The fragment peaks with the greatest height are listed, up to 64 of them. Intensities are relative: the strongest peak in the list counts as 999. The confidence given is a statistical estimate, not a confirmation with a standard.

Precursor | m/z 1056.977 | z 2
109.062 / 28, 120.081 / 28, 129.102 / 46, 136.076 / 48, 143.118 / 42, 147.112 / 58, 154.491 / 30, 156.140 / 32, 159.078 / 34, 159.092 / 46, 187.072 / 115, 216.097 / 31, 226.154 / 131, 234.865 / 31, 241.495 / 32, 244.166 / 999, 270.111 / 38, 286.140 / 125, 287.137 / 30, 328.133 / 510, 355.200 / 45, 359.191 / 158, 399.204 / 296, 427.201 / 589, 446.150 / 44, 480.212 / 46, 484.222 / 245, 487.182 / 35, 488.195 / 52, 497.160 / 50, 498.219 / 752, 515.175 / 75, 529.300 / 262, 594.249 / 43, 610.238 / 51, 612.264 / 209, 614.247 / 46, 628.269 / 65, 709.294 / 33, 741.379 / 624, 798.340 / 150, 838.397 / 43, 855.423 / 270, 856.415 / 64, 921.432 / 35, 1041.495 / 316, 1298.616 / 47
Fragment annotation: y1-H2O at 129.102, y1 at 147.112, GE-CO internal at 159.078, immonium W at 159.092, GE internal at 187.072, y2-H2O at 226.154, y2 at 244.166, VGE internal at 286.140, b3 at 328.133, y3 at 359.191, a4 at 399.204, b4 at 427.201, b5 at 484.222, PDGID internal at 498.219, y5 at 529.300, y7 at 741.379, y8-NH3 at 838.397, y8 at 855.423, y9 at 1041.495
Suggested sequence: C(pyrocam)IAVGESDGSIWNPDGIDPK
Confidence in the match: 70%
Measured neutral mass: 2111.939 Da

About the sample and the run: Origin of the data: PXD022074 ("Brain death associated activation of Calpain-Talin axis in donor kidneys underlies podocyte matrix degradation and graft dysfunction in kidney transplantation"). The sample was taken from Homo sapiens. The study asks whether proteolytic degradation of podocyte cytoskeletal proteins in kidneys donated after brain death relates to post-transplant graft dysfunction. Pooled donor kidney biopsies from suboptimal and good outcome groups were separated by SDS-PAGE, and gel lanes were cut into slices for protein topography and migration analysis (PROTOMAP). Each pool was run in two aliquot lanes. Sample conditions: run type: fraction series; material: kidney cortex biopsy, pooled; fraction: gel slice 13. The digesting enzyme was trypsin. Acquisition was done on Q Exactive HF.